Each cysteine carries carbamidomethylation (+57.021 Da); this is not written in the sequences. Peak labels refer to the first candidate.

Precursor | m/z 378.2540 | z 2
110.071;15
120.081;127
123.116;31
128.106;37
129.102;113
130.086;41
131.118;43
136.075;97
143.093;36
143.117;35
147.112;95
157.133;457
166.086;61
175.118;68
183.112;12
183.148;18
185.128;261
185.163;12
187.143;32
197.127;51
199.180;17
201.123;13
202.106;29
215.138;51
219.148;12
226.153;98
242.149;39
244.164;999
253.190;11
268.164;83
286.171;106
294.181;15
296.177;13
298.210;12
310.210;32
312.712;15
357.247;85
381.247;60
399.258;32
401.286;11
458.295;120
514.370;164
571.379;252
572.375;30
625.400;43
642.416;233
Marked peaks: 129.102 y1-H2O; 130.086 y1-NH3; 147.112 y1; 157.133 a2; 185.128 b2; 187.143 internal IT-CO; 197.127 internal IT-H2O; 215.138 internal IT; 226.153 y2-H2O; 244.164 y2; 298.210 b3; 357.247 y3; 381.247 b4-H2O; 399.258 b4; 458.295 y4; 571.379 y5; 642.416 y6
Peptide: LAITIPK (confident)
PTMs: none
Calculated monoisotopic mass: 754.4953 Da
Precursor mass error: -2.4 ppm
Cleavages seen: 6 of 6
Precursor neutral mass: 754.493 Da

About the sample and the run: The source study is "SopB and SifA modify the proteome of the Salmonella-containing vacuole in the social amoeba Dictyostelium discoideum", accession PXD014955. The study's record names Dictyostelium discoideum and Salmonella enterica subsp. enterica serovar Typhimurium str. 14028S. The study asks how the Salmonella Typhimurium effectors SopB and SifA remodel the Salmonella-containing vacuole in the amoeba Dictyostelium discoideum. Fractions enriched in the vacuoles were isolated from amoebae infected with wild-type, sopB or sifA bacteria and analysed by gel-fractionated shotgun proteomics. Vacuole-enriched fractions run on NuPAGE 4-12% gel, each lane cut into 10 slices, reduced, alkylated, in-gel trypsin digestion, C18 desalting; nano-LC (EASY-nLC 1000, 15 cm C18, 30 min gradient) on Q Exactive Plus, DDA top-10 HCD. Conditions of this sample: fraction: gel slice 3. Peptides were generated by digestion with trypsin. Fragmentation by HCD.